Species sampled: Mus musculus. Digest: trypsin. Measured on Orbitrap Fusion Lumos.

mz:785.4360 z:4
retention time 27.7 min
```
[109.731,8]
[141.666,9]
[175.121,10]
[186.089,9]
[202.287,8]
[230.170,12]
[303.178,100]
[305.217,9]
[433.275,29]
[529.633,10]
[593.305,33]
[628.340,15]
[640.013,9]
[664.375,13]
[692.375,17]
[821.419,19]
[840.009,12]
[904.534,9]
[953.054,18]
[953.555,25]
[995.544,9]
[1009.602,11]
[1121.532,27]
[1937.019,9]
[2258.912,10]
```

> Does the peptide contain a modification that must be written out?
Yes, it bears a TMTpro tag on the N-terminus, carbamidomethylation on C2, a TMTpro tag on K13 and a TMTpro tag on K14.

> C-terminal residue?
Arginine (R)

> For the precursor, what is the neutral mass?
Mass (neutral) 3137.715 Da, computed as (m/z − 1.00728) × 4.

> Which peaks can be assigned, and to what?
y1 at 175.121, y2 at 303.178, y5 at 628.340, y9 2+ at 840.009, y10 2+ at 904.534, y11 2+ at 953.054, y12 2+ at 1009.602, b1 at 433.275, b2 at 593.305, b3 at 692.375, b4 at 821.419, b7 at 1121.532, a3 at 664.375, int(NA) at 186.089, cleaved tag at 305.217, y11 2+ 13C at 953.555

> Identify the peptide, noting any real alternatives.
(+304.21)-QC(+57.02)VENADLPEGEK(+304.21)K(+304.21)PIDQR (confident)

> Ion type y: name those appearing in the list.
y1, y2, y5, y9, y10, y11 and y12.

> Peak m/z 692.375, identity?
Ion b3 is the peak at m/z 692.375: the first 3 residues (QCV), charge 1+.

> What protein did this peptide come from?
26S proteasome non-ATPase regulatory subunit 1 (Psmd1, Q3TXS7), residues 111 to 129.

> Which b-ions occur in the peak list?
b1, b2, b3, b4 and b7.